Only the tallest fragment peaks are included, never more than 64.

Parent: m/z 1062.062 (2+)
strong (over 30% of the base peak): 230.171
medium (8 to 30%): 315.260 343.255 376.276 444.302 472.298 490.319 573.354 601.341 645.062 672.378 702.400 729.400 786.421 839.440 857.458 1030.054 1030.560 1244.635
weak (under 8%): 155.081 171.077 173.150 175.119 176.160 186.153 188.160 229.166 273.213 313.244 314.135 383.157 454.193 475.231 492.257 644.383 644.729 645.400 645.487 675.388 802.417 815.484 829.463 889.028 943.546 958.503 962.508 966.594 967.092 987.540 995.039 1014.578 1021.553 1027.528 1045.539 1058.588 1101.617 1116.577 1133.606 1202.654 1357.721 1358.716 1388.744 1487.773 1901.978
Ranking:
1. [+229.1629]-LEEAGGATSAQIEM[+15.9949]NK[+229.1629] (near certain)
Modifications: a TMT 6/10/11-plex tag on the N-terminus, oxidation on M14 and a TMT 6/10/11-plex tag on K16
Chemical formula: C83[13C]8H153N21[15N]2O32S
Theoretical neutral mass: 2122.0982 Da
Intensity explained: 75%
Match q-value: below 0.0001
Neutral mass: 2122.109 Da
Order taken from the database: E13-M14
Annotated peaks: cleaved tag (230.171) | a1 (315.260) | b1 (343.255) | y1 (376.276) | a2 (444.302) | b2 (472.298) | y2 (490.319) | y3-CH4SO (573.354) | b3 (601.341) | a4 (644.383) | b4 (672.378) | y4-CH4SO (702.400) | b5 (729.400) | b6 (786.421) | y5-CH4SO (815.484) | a7 (829.463) | b7-H2O (839.440) | b7 (857.458) | y6-CH4SO (943.546) | b8 (958.503) | y7-CH4SO (1014.578) | b9-H2O (1027.528) | p-CH4SO++ (1030.054) | p-CH4SO++ M+1 (1030.560) | b9 (1045.539) | y8-CH4SO (1101.617) | b10 (1116.577) | y9-CH4SO (1202.654) | b11 (1244.635) | b12 (1357.721) | b12 M+1 (1358.716)

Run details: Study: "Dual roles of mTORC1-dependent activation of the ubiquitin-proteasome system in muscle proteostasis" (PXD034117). This one is from Mus musculus. Recorded for this sample: material: skeletal muscle. The peptides come from proteins digested with trypsin. The spectra were recorded on Q Exactive HF.